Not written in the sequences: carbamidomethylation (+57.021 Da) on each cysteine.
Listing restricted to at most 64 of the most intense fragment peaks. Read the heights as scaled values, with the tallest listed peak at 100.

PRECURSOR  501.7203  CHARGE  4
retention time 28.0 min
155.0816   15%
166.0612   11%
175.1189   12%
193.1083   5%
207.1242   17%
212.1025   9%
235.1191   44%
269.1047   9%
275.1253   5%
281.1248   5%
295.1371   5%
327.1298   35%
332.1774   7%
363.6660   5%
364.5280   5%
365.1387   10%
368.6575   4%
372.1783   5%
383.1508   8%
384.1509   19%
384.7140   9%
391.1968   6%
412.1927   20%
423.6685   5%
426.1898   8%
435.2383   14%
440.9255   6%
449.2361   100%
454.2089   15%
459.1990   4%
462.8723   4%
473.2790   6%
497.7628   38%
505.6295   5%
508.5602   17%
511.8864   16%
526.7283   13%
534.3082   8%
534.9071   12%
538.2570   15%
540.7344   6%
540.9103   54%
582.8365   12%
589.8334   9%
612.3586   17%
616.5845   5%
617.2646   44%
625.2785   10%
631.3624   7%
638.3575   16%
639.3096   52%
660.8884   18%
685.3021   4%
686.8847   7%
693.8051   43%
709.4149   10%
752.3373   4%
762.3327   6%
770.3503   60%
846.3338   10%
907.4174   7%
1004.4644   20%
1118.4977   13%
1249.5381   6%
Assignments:
y1 +R	175.1189
y3 +SE	391.1968
y4 +F	538.2570
y5 +T	639.3096
y6 +M	770.3503
y7 +H	907.4174
y7 2+	454.2089
y8 +P	1004.4644
y9 +N	1118.4977
y10 +M	1249.5381
y10 2+	625.2785
y11 2+ +H	693.8051
y11 3+	462.8723
y12 2+ +H	762.3327
y12 3+	508.5602
y13 3+ +P	540.9103
y16 3+ +GGD	617.2646
b2 +GP	155.0816
b3 +G	212.1025
b5 +GD	384.1509
y6-H2O	752.3373
y11-NH3 2+	685.3021
int. PH-CO	207.1242
int. PH	235.1191
int. HM	269.1047
int. HH	275.1253
int. PGGD	327.1298
int. PHH	372.1783
int. HMN	383.1508
Top hit: GPGGDPHHMNPHMTFSER
Estimated probability: 0.99
Chemical formula: C84H122N28O26S2; Precursor mass error: -0.3 ppm; Intensity explained: 56%; Backbone bonds with an ion: 14 of 17; Source protein: Transcription factor 20 (TCF20, Q9UGU0); Protein's organism: Homo sapiens

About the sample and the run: The sample was obtained from Homo sapiens. The protease here was trypsin. Fragmentation type: HCD.